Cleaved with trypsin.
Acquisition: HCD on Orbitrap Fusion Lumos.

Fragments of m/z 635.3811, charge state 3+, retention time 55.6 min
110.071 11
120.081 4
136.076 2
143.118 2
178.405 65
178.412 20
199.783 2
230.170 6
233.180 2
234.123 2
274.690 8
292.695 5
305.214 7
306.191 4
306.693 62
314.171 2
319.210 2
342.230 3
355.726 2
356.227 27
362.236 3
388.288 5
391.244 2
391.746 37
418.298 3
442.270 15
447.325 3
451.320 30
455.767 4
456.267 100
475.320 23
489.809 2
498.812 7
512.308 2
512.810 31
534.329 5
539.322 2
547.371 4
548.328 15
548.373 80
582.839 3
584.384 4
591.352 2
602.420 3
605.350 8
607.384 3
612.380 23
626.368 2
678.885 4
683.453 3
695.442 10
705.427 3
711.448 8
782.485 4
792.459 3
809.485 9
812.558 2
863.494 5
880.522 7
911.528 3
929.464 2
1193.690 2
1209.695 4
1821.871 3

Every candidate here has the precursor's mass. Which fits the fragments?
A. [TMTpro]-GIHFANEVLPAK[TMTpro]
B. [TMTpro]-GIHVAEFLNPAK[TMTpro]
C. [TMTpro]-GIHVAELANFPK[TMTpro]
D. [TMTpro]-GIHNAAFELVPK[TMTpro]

C.

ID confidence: 0.99
Annotated peaks: y1 = 451.32 | y2 = 548.37 | y2²⁺ = 274.69 | y3 = 695.44 | y4 = 809.49 | y5 = 880.52 | y8 = 1193.69 | b1 = 362.24 | b2 = 475.32 | b3 = 612.38 | b3²⁺ = 306.69 | b4 = 711.45 | b4²⁺ = 356.23 | b5 = 782.49 | b5²⁺ = 391.75 | b6 = 911.53 | b6²⁺ = 456.27 | b7²⁺ = 512.81 | b8²⁺ = 548.33 | b9 = 1209.70 | b9²⁺ = 605.35 | b10²⁺ = 678.89 | y4-NH3 = 792.46 | y5-NH3 = 863.49 | b8-H2O²⁺ = 539.32 | a2 = 447.33 | a3 = 584.38 | a4 = 683.45 | internal AEL = 314.17 | H immonium = 110.07 | F immonium = 120.08 | intact tag = 305.21